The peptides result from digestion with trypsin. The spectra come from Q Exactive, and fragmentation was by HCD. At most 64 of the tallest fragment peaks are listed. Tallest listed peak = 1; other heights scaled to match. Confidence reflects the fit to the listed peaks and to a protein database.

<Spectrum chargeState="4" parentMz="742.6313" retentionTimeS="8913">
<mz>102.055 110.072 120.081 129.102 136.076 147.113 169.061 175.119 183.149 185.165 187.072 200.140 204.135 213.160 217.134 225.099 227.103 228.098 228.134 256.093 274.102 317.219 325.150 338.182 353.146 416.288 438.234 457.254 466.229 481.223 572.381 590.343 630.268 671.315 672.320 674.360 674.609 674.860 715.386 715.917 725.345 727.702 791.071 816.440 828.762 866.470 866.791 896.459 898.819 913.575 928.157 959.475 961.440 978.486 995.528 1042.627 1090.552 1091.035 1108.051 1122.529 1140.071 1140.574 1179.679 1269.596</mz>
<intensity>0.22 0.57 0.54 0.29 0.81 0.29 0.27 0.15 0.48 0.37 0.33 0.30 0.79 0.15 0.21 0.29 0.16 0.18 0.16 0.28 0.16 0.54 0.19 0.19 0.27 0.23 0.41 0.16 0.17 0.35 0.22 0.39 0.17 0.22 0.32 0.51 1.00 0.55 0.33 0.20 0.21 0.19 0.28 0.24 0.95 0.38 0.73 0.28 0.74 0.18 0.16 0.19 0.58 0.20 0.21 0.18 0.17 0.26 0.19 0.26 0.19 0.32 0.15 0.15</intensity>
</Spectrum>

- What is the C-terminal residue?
  K (lysine).

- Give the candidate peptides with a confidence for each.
  EGSPILRPYYC[+57.0215]SDLHHEVELGVVIGK, very high, 99%

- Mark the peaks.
  a1 (102.055), Imm-H (110.072), y1-H2O (129.102), Imm-Y (136.076), y1 (147.113), b2-H2O (169.061), int(VI-CO) (185.165), b2 (187.072), y2 (204.135), int(VI) (213.160), b3-H2O (256.093), b3 (274.102), y3 (317.219), b4-H2O (353.146), y4 (416.288), b5-H2O (466.229), y6 (572.381), y11^2+ (590.343), y23^4+ (674.360), y23^4+ iso1 (674.609), y23^4+ iso2 (674.860), y20^3+ (791.071), y15^2+ (816.440), y21^3+ (828.762), y22^3+ (866.470), y16^2+ (896.459), y23^3+ (898.819), y9 (913.575), b9-H2O (995.528), y10 (1042.627), y19^2+ (1108.051), y11 (1179.679)